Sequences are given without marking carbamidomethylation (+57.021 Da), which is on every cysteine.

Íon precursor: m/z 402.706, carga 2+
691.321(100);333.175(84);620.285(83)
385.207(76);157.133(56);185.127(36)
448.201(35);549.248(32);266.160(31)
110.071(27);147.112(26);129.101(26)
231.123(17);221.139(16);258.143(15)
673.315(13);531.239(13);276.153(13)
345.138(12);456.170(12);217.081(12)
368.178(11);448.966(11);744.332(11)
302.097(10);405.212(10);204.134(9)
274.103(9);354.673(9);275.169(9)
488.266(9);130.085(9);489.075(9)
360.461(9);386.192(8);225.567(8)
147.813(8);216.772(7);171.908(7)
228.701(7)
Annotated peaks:
m/z 147.112: y1 +K
m/z 276.153: y2 +E
m/z 333.175: y3 +G
m/z 448.201: y4 +D
m/z 549.248: y5 +T
m/z 620.285: y6 +A
m/z 691.321: y7 +A
m/z 185.127: b2 +IA
m/z 129.101: y1-H2O
m/z 130.085: y1-NH3
m/z 258.143: y2-H2O
m/z 531.239: y5-H2O
m/z 673.315: y7-H2O
m/z 157.133: a2
m/z 217.081: int. TD
m/z 274.103: int. TDG
m/z 302.097: int. DGE
m/z 345.138: int. ATDG
Candidate: IAATDGEK [secure, 99%]
Chemical formula: C33H57N9O14
Theoretical neutral mass: 803.4025 Da
Matched intensity: 64%
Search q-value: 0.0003
Neutral mass: 803.397 Da
Order not shown by the fragments: none

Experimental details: Peptides were generated by digestion with trypsin. The mass spectrometer used was Orbitrap Fusion Lumos, with HCD as the fragmentation method.